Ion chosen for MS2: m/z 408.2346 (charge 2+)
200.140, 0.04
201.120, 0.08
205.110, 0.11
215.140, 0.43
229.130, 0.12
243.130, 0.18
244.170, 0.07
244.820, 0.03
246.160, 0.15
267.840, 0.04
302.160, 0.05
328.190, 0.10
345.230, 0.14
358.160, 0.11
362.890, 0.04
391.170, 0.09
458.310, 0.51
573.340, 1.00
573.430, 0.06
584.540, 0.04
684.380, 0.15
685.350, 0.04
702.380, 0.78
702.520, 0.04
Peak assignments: y2 +AR at 246.160; y3 +V at 345.230; y4 +L at 458.310; y5 +D at 573.340; y6 +E at 702.380; b2 +IE at 243.130; b3 +D at 358.160; y2-NH3 at 229.130; y6-H2O at 684.380; y6-NH3 at 685.350; a2 at 215.140; DLV internal at 328.190
Best hit: IEDLVAR [confident]
Theoretical neutral mass: 814.4549 Da | Precursor mass error: -0.3 ppm | Bond coverage: 5 of 6 | Protein match: Dolichyl-diphosphooligosaccharide--protein glycosyltransferase subunit 2 (Rpn2, P25235) | Location: 184-190 | Organism: Rattus norvegicus | Measured neutral mass: 814.455 Da | Cleavage: one end was not made by the enzyme | Order not shown by the fragments: A6-R7

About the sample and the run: The sample was prepared from Rattus norvegicus. Protease used: trypsin. Data were collected on Q Exactive HF-X.